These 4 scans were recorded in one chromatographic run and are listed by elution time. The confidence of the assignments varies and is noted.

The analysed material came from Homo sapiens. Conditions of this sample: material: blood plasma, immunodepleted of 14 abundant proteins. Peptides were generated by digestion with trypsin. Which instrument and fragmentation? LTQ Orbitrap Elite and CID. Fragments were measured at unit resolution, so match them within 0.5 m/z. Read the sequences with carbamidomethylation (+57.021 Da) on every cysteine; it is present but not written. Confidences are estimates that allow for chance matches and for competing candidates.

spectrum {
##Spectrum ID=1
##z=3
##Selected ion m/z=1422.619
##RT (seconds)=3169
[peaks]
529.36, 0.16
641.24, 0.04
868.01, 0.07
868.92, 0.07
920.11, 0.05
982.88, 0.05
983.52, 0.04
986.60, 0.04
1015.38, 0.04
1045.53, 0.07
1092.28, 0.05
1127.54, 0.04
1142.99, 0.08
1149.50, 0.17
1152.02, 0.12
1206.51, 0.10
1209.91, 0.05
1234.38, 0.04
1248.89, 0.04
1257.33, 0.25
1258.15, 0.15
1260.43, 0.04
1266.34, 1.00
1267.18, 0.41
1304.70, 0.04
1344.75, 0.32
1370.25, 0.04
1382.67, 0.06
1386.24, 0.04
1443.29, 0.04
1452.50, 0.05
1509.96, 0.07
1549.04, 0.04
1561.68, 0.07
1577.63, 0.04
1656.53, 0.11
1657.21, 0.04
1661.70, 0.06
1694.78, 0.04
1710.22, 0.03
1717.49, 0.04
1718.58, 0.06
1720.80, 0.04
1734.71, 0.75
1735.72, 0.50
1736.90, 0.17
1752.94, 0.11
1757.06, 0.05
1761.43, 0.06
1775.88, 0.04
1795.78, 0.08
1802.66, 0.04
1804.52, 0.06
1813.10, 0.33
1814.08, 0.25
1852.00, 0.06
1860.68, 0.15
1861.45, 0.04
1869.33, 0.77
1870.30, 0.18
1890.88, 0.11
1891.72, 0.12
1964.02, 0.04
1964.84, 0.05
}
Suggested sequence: FSPATHPSEGLEENYCRNPDNDPQGPWCYTTDPEKR at M+1
Certainty: long shot
Close rivals: FSPATHPSEGLEENYCRNPDN[Deamidated]DPQGPWCYTTDPEKR [long shot]; FSPATHPSEGLEENYCRN[Deamidated]PDNDPQGPWCYTTDPEKR [long shot]; FSPATHPSEGLEEN[Deamidated]YCRNPDNDPQGPWCYTTDPEKR [long shot]
Assigned peaks for the first candidate: y4 at 529.36, y11 at 1452.50, y14 +PQG at 1734.71, y14^2 at 868.01, y16 +ND at 1964.02, y27^2 at 1656.53, y28^2 +E at 1720.80, y30^2 +PS at 1813.10, y34^3 at 1344.75, b6 at 641.24, b13 at 1382.67, b18^2 at 1045.53, b22^2 at 1266.34, b29^2 at 1710.22, b22-H2O^2 at 1257.33, y14 13C at 1735.72, y16 13C at 1964.84

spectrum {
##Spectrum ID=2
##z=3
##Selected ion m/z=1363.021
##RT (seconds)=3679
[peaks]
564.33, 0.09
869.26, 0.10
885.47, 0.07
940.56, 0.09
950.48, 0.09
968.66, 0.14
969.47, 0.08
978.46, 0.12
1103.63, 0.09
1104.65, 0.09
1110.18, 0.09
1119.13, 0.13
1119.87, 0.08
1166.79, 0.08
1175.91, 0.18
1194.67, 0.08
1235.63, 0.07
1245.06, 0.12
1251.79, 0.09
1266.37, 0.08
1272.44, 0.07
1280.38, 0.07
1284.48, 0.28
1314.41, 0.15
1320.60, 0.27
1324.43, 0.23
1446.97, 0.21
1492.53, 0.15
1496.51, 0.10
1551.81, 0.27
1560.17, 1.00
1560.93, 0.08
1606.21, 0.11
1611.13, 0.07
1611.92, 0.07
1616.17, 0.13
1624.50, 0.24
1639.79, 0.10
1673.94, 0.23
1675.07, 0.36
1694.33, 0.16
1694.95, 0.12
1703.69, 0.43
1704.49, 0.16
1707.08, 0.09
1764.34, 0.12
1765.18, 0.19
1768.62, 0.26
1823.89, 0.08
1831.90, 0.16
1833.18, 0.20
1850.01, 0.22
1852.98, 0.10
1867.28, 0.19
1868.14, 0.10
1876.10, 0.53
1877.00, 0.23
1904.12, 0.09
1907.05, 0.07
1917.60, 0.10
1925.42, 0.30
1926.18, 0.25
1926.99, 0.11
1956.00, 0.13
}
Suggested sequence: VHVSEEGTEPEAMLQVLGPKPALPAGTEDTAKEDAANRK at M+1
Certainty: likely
Close rivals: -
Assigned peaks: y10 at 1103.63, y16 at 1673.94, y19^2 +PAL at 978.46, y22^2 +GPK at 1119.13, y23^2 +L at 1175.91, y28^2 at 1446.97, y30^2 +PE at 1560.17, y31^2 +E at 1624.50, y32^2 +T at 1675.07, y33^2 +G at 1703.69, y36^2 +SEE at 1876.10, y37^2 +V at 1925.42, b11 at 1194.67, b16^2 at 869.26, b17 +L at 1850.01, b18 +G at 1907.05, b29^2 at 1492.53, b33^2 at 1707.08, b34^2 +D at 1764.34, y22-H2O^2 at 1110.18, y23-H2O^2 at 1166.79, y25-H2O^2 at 1280.38, b9-H2O at 950.48, b17-H2O at 1831.90

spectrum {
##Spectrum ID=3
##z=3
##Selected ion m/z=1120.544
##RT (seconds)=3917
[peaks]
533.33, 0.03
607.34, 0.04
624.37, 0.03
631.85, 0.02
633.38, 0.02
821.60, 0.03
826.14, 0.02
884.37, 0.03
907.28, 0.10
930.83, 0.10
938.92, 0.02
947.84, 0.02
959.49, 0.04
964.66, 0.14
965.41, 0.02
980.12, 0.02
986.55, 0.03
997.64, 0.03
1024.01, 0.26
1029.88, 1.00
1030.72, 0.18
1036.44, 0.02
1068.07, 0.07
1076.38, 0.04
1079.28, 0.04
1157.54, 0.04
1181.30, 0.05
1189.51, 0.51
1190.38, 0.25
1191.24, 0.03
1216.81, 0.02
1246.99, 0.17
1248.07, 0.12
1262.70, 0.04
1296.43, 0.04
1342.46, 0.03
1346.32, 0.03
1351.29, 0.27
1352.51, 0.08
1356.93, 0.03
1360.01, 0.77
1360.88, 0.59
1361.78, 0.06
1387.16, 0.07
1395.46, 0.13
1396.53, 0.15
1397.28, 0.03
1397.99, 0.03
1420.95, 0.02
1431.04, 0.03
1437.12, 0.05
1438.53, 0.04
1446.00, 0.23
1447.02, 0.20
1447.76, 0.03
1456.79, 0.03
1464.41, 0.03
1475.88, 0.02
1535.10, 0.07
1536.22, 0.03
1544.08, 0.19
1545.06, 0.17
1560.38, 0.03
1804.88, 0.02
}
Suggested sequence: CLPVTAPEN[Deamidated]GKIVSSAMEPDREYHFGQAVR
Certainty: long shot
Close rivals: -
Assigned peaks: y10 at 1262.70, y21^2 at 1189.51, y22^2 +N[Deamidated] at 1246.99, y24^2 +PE at 1360.01, y25^2 +A at 1395.46, y25^3 at 930.83, y26^2 +T at 1446.00, b24^2 at 1342.46, y8-H2O at 959.49, y12-H2O at 1456.79, b6-H2O at 624.37, b9-H2O at 965.41, y28^3 or b28^3 at 1029.88, y28^2 or b28^2 at 1544.08

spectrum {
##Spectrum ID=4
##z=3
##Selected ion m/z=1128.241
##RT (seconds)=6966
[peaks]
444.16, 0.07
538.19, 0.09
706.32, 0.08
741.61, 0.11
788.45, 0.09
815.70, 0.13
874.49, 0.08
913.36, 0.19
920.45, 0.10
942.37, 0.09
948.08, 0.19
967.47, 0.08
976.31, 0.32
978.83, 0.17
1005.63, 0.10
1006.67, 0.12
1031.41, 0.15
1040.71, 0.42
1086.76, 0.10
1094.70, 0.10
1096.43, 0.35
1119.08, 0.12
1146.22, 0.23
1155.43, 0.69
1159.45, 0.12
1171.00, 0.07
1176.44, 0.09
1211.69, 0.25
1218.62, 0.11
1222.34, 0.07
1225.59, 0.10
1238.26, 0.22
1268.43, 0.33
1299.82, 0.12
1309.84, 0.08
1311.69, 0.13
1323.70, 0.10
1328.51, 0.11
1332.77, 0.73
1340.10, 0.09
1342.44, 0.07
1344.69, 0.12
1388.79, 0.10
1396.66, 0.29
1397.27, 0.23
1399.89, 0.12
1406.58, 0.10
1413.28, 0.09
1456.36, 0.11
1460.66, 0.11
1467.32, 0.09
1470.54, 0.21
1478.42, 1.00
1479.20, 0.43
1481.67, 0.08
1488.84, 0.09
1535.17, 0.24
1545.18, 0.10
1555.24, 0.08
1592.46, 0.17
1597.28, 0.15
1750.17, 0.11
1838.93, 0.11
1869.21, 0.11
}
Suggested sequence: AQNLYQELLTQEGQASFQGLKDNVFDGLVR at M+1
Certainty: toss-up
Close rivals: AQNLYQELLTQEGQASFQGLKDN[Deamidated]VFDGLVR [long shot]; AQNLYQELLTQEGQ[Deamidated]ASFQGLKDNVFDGLVR [long shot]
Assigned peaks for the first candidate: y4 at 444.16, y6 +FD at 706.32, y12 at 1332.77, y18^2 at 976.31, y19^2 +E at 1040.71, y21^2 +TQ at 1155.43, y22^2 +L at 1211.69, y23^2 +L at 1268.43, y25^2 +QE at 1396.66, y26^2 +Y at 1478.42, y27^2 +L at 1535.17, b13 at 1488.84, b28^2 at 1555.24, y7-NH3 at 788.45, y16-H2O^2 at 874.49, y21-H2O^2 at 1146.22, y24-H2O^2 at 1323.70, b8-H2O at 942.37, y13 or b26-H2O^2 at 1460.66